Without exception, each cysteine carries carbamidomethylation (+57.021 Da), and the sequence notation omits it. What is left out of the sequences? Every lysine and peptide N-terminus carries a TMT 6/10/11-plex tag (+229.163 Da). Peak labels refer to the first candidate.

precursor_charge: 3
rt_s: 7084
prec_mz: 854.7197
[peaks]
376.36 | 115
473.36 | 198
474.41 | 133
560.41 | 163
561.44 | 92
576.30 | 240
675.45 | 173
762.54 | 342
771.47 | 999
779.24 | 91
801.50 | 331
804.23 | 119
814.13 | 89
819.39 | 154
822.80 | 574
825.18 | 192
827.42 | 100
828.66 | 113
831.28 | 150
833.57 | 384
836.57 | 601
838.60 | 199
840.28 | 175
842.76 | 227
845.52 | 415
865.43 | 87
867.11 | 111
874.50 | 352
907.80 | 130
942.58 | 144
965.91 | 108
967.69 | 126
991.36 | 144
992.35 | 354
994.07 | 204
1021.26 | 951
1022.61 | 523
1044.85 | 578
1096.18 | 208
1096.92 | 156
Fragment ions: 576.30 = y(6), 675.45 = y(7) +V, 804.23 = y(8) +E, 967.69 = y(9) +Y, 771.47 = y(15)++, 874.50 = b(5), 994.07 = b(15)++, 1022.61 = b(16)++ +G
Proposed peptide: YGNYFFPGTGDM(ox)YEVGAESGR
Posterior probability: 0.90
Mods: oxidation on M12; Elemental formula: C112[13C]4H161N26[15N]O37S; Monoisotopic mass: 2561.1372 Da; Error: +0.0 ppm; Intensity explained: 26%; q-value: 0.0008; Protein's organism: Homo sapiens

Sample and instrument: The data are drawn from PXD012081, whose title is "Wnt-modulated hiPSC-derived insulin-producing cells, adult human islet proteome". This one is from Homo sapiens. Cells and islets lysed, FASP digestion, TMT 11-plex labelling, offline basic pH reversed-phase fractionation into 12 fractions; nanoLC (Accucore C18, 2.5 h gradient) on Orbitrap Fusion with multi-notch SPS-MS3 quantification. Sample details: run type: fraction series; material: hiPSC-derived pancreatic endocrine cells and adult pancreatic islets (mixed in TMT pool); extract: basic pH reversed-phase peptide fraction. Enzyme: trypsin. The peptide ions were fragmented by CID; the mass spectrometer was Orbitrap Fusion. Fragments were measured at unit resolution, so match them within 0.5 m/z.